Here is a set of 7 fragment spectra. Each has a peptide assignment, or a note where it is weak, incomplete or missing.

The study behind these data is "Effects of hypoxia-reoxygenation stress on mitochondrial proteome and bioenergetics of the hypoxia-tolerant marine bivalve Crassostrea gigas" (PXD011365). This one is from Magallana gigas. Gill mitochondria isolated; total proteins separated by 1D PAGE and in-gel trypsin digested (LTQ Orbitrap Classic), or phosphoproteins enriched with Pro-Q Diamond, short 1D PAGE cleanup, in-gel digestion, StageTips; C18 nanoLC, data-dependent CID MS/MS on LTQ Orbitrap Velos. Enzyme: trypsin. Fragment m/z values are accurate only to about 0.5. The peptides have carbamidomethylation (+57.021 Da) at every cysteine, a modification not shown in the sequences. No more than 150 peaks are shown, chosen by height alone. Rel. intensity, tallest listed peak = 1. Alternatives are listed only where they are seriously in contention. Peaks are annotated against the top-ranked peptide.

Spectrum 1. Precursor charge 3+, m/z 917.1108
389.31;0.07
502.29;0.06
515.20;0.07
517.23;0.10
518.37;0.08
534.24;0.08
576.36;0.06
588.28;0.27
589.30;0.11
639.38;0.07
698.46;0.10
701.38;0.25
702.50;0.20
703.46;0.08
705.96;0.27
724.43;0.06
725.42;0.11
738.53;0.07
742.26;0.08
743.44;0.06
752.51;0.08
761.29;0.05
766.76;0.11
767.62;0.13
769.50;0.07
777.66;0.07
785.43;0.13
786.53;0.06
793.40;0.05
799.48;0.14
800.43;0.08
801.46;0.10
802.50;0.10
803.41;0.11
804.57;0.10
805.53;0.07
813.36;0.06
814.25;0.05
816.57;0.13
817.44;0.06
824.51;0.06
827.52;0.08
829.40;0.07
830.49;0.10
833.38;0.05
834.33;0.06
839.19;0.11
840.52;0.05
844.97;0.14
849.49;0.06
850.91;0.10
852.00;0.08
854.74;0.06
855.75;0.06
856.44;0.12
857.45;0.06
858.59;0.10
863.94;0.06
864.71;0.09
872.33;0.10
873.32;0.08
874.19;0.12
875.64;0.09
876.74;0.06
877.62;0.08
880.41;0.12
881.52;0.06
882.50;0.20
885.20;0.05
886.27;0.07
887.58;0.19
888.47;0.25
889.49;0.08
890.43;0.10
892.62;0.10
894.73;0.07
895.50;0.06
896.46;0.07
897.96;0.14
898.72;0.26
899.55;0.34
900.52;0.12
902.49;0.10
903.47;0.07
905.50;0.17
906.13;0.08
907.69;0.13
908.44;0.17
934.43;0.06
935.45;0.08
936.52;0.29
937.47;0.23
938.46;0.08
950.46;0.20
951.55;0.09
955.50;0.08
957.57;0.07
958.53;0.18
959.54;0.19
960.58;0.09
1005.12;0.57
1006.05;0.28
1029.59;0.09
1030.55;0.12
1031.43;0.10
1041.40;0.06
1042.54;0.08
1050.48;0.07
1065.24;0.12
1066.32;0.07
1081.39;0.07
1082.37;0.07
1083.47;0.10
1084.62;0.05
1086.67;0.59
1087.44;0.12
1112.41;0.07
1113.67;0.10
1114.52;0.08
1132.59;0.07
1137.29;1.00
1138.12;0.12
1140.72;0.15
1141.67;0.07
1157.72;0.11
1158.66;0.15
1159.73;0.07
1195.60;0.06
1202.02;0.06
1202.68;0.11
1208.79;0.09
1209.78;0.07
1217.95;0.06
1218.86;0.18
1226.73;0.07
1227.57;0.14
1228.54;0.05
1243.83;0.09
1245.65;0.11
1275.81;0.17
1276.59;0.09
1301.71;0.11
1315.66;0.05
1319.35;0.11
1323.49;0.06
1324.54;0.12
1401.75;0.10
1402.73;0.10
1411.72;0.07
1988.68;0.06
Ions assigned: -
Putative IDs: none found
Precursor neutral mass: 2748.311 Da

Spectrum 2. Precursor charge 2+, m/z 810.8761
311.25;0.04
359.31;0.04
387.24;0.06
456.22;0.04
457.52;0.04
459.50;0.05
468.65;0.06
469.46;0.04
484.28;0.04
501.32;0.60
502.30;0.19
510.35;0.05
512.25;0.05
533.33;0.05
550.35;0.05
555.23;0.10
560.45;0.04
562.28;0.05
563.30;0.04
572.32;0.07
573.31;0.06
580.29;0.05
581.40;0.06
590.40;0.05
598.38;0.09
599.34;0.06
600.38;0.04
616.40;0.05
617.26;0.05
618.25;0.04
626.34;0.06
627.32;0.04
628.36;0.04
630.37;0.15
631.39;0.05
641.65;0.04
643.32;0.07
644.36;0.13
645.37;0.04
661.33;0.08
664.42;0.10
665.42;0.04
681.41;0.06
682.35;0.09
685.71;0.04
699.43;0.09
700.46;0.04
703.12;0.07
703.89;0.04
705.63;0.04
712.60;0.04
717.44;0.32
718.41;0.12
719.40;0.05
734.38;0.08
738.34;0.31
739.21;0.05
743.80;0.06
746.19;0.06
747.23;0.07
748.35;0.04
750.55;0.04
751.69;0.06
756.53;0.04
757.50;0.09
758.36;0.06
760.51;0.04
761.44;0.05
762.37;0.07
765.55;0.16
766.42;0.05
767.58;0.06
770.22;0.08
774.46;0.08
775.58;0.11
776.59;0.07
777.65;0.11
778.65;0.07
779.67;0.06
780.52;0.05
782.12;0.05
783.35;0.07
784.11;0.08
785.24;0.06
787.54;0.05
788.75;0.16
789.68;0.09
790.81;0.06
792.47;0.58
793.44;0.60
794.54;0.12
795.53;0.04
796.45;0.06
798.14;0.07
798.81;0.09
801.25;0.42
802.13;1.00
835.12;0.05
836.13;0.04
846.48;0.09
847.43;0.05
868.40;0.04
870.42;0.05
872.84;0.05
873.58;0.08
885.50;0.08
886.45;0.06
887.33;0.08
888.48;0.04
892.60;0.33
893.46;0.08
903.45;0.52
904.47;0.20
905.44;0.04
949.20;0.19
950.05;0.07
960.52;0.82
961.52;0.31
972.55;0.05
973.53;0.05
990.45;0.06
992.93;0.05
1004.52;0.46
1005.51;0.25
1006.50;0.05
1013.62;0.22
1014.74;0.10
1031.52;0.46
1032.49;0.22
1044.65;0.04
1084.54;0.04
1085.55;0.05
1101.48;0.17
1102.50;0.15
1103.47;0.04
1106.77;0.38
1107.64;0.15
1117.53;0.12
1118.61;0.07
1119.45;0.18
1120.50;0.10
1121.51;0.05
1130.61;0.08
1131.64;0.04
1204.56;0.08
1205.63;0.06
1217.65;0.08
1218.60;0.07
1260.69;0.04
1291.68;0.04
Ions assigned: b3-H2O+ (311.25), y3-NH3+ (387.24), y4-NH3+ (484.28), y4+ (501.32), y4+ iso1 (502.30), b6-H2O+ (598.38), b6+ (616.40), y5+ (630.37), y5+ iso1 (631.39), y6-H2O+ or b7-H2O+ (699.43), y6+ (717.44), y6+ iso1 (718.41), b8+ (774.46), p-H2O++ (801.25), y7+ (846.48), y7+ iso1 (847.43), y8+ (903.45), y8+ iso1 (904.47), b10-H2O+ (972.55), b10+ (990.45), y9+ (1004.52), y9+ iso1 (1005.51), b11-H2O+ (1101.48), y10+ (1117.53), y10+ iso1 (1118.61), b11+ (1119.45), b11+ iso1 (1120.50), y11+ (1204.56), y11+ iso1 (1205.63), y12+ (1291.68)
Putative IDs: {"VDNSSLTGESEPQTR via the M+1 peak": 0.90}
Formula: C64H106N20O29; Share of listed intensity explained: 28%; Precursor neutral mass: 1619.738 Da (M+1 peak)

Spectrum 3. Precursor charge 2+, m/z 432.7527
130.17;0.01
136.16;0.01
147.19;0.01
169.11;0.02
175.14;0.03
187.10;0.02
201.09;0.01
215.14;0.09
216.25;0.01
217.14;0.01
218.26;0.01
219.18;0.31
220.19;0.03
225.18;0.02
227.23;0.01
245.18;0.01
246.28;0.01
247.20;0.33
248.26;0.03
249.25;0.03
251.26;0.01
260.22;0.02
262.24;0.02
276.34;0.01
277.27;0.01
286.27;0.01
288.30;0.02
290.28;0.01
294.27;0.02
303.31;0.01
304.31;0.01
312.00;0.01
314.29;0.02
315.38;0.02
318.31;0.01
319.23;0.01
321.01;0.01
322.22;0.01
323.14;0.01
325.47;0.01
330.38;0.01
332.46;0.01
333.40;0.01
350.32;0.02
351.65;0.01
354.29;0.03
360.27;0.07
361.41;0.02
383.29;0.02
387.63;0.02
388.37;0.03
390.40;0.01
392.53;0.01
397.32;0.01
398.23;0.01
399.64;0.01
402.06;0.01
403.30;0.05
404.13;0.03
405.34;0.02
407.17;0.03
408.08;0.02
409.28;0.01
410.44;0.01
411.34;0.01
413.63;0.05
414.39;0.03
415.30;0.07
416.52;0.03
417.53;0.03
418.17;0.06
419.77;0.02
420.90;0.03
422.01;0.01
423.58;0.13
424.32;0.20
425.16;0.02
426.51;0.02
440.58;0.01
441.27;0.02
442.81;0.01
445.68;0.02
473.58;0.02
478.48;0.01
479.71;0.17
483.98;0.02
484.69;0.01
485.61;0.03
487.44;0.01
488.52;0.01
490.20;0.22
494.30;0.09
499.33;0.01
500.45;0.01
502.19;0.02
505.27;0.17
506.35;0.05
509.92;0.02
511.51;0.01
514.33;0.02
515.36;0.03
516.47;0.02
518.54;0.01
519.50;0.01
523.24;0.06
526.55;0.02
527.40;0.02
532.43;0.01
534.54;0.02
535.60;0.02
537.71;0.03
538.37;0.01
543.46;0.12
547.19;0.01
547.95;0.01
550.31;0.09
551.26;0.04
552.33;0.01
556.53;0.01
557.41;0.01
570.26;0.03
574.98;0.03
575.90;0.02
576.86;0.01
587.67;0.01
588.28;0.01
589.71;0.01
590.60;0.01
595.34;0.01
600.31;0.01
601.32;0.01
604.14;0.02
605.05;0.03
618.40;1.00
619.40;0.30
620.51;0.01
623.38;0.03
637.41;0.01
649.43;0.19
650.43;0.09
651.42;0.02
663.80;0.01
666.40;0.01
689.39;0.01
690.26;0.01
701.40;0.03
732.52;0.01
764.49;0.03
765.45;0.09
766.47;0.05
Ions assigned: -
Putative IDs: no confident match
Precursor neutral mass: 863.491 Da

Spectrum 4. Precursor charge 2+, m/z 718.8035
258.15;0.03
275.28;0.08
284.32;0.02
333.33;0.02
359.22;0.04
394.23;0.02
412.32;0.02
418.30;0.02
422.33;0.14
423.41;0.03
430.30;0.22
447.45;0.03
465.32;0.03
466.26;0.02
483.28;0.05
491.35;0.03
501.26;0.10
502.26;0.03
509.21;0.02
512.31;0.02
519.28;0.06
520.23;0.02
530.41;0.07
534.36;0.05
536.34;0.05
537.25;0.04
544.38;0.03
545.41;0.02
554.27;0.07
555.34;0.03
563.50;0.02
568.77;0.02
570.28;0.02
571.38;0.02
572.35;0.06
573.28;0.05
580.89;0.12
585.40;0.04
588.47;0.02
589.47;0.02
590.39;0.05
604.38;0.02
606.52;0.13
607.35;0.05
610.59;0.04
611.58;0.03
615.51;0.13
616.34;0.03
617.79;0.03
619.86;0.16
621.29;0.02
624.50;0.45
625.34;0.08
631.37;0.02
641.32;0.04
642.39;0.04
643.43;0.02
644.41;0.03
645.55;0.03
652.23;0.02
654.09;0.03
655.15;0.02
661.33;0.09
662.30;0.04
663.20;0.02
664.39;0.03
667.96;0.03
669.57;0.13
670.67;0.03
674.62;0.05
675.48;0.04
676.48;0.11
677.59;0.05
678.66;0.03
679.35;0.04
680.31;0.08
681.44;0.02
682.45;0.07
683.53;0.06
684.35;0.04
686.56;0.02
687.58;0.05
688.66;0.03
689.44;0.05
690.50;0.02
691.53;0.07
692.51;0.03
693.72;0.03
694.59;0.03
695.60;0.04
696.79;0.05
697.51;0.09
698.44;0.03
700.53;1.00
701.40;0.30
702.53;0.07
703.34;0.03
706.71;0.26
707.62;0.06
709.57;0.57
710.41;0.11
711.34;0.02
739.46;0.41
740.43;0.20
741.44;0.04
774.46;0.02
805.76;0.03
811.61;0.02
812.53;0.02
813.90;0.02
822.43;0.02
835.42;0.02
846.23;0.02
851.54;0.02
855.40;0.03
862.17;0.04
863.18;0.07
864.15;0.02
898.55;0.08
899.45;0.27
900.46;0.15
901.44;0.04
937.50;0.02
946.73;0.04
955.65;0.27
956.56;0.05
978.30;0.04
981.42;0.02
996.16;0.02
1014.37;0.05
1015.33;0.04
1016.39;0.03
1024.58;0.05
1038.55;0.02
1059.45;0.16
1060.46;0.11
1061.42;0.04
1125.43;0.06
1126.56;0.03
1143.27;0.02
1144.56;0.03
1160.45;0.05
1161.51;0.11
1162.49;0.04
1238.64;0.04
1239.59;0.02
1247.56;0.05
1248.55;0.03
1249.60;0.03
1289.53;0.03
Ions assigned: -
Putative IDs: no confident match
Precursor neutral mass: 1435.592 Da

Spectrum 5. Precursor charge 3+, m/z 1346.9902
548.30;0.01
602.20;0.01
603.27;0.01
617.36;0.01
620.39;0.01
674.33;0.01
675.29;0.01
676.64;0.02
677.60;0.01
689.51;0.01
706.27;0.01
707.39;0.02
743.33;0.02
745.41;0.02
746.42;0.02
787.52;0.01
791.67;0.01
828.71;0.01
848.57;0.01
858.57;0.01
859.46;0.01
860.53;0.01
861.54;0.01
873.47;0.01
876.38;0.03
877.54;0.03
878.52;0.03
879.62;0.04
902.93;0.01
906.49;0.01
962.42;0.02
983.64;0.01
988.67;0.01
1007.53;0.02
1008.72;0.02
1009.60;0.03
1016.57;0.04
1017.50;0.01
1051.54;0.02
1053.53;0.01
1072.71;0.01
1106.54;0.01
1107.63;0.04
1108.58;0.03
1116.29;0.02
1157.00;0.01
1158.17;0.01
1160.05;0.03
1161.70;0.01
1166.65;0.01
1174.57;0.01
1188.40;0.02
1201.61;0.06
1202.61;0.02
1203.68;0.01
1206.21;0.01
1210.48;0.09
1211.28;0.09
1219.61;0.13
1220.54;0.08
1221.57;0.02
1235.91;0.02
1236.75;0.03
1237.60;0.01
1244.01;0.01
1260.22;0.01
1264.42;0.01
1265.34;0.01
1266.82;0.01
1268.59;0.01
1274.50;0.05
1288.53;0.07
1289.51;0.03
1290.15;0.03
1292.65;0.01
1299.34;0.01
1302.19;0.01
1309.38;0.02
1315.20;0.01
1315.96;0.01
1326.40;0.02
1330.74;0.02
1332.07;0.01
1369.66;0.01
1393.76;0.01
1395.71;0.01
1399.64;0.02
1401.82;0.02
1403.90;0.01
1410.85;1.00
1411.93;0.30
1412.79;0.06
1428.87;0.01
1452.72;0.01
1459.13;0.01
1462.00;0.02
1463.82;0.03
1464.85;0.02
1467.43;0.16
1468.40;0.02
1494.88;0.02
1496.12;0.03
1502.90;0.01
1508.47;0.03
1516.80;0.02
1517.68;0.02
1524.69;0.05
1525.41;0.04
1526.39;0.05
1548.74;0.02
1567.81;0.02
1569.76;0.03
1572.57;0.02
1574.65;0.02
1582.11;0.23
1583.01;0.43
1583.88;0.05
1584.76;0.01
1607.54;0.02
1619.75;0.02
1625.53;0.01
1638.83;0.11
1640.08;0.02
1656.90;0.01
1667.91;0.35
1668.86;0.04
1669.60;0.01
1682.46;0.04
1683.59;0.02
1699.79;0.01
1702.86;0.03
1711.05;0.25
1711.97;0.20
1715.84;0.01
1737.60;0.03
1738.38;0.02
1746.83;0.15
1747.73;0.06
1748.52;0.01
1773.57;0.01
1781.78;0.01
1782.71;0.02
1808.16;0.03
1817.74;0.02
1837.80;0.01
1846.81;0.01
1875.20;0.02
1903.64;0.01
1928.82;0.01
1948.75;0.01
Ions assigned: -
Putative IDs: not identified
Precursor neutral mass: 4037.949 Da

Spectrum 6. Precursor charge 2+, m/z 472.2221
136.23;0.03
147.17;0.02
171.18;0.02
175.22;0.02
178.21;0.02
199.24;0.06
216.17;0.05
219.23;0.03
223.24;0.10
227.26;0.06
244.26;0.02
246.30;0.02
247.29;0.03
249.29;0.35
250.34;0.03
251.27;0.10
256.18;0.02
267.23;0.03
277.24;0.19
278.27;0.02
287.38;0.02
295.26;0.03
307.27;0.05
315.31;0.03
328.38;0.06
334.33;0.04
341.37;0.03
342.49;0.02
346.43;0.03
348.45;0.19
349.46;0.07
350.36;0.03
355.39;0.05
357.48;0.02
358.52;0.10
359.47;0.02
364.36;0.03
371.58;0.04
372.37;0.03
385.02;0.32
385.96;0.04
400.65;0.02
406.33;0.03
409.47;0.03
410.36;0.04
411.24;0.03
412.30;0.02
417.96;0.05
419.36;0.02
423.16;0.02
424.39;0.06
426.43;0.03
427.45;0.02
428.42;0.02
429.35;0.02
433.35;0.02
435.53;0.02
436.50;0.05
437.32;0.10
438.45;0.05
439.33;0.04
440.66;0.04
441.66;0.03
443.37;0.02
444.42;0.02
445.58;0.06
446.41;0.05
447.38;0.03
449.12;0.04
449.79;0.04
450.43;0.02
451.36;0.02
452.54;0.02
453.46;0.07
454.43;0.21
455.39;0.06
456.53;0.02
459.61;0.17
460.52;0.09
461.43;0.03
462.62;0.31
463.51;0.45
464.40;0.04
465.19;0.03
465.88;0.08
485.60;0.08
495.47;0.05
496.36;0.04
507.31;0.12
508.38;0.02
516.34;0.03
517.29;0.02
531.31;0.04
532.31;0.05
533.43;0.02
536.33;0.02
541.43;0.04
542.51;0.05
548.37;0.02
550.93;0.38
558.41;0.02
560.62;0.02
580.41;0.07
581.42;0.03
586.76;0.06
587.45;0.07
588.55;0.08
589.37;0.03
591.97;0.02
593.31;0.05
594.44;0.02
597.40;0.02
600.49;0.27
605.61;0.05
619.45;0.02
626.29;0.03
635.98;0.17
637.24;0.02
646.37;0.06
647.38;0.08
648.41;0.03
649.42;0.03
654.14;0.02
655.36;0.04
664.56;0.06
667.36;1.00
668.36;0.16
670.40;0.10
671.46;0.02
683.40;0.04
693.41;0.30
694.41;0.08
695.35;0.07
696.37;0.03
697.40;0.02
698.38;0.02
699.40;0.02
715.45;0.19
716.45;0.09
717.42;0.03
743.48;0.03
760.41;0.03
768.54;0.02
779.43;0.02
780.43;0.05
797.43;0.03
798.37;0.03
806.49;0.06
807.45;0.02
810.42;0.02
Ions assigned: a2+ (249.29), b2+ (277.24), y2+ (307.27), y3+ (406.33), b3+ (437.32), p-H2O++ (463.51), y4+ (507.31), y4+ iso1 (508.38), y5+ (667.36), y5+ iso1 (668.36), b6+ (797.43)
Putative IDs: {"YLCTVCK": 0.85}
Formula: C40H66N10O12S2; Share of listed intensity explained: 25%; Precursor neutral mass: 942.430 Da

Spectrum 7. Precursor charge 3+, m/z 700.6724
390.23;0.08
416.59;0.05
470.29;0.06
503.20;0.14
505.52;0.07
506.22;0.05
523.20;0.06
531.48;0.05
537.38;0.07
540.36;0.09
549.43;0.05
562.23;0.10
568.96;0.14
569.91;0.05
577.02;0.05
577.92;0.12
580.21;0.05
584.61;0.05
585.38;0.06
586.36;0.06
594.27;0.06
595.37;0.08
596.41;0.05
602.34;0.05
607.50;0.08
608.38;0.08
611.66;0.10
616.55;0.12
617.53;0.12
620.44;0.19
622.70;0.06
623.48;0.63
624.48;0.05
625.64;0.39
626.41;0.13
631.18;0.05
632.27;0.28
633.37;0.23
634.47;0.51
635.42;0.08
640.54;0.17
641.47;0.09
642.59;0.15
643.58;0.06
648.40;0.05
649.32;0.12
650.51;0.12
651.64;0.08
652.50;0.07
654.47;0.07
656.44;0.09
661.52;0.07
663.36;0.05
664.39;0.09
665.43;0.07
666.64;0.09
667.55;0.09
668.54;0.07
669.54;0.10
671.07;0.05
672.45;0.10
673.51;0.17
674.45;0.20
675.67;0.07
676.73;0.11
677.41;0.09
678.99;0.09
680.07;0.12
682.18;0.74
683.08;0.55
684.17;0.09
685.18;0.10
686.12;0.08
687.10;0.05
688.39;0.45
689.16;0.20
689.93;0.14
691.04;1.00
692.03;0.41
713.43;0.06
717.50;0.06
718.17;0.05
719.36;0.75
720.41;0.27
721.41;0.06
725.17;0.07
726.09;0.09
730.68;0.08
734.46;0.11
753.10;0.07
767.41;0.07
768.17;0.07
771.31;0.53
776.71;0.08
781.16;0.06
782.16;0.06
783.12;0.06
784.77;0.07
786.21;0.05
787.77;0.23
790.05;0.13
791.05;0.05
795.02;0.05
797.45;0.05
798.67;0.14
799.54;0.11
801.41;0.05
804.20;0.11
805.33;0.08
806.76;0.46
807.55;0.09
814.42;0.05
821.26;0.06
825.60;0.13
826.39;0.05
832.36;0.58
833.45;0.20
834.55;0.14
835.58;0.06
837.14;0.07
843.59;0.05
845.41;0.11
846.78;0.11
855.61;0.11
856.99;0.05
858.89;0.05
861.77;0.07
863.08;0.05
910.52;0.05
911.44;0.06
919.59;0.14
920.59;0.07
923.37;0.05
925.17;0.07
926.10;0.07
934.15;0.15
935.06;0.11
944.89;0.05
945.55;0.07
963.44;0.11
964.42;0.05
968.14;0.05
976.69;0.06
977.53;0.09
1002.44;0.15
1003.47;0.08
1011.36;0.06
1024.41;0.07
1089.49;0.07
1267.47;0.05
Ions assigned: -
Putative IDs: not identified
Precursor neutral mass: 2098.995 Da